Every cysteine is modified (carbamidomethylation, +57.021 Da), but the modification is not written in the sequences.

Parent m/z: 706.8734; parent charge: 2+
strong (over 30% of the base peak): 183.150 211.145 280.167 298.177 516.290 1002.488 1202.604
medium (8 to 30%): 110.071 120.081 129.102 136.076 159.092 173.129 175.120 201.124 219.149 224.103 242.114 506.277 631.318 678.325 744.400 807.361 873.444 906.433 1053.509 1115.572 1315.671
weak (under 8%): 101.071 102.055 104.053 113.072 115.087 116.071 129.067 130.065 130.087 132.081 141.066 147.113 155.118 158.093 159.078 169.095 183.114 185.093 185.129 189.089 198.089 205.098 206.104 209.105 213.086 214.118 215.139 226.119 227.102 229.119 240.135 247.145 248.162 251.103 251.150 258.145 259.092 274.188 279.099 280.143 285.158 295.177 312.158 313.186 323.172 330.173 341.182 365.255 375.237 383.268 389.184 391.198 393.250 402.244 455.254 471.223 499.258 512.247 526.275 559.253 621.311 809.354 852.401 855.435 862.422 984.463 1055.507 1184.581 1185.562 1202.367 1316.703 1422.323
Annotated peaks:
175.120: y1 +R
274.188: y2 +V
402.244: y3 +Q
516.290: y4 +N
631.318: y5 +D
744.400: y6 +L
873.444: y7 +E
1002.488: y8 +E
1115.572: y9 +I
1202.604: y10 +S
211.145: b2 +PL
298.177: b3 +S
158.093: y1-NH3
855.435: y7-H2O
280.167: b3-H2O
393.250: b4-H2O
183.150: a2
173.129: int LS-CO
183.114: int LS-H2O
201.124: int LS
229.119: int LD
259.092: int EE
471.223: int LDNQ
101.071: immonium Q
102.055: immonium E
Assignment: PLSIEELDNQVR
Estimated confidence: secure
Chemical formula: C60H101N17O22 | Share of listed intensity explained: 58% | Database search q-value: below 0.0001 | Organism: Neurospora crassa | Precursor neutral mass: 1411.732 Da | Residues the ladder does not order: P1-L2

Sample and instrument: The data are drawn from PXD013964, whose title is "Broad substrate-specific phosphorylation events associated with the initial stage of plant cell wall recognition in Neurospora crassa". Derived from Neurospora crassa. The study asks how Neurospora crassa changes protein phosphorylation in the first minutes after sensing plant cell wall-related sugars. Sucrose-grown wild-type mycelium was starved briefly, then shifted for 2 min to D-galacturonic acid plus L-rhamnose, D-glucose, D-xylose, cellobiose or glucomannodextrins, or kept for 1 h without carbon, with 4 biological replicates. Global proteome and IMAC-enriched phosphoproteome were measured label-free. Sample conditions: strain: FGSC 2489; genotype: wild type; medium: Vogel's salts, pre-grown on 2% sucrose; treatment: cellobiose; dose: 0.5%; time: 2 minute. Proteins were digested with trypsin. Mass spectrometer: Q Exactive.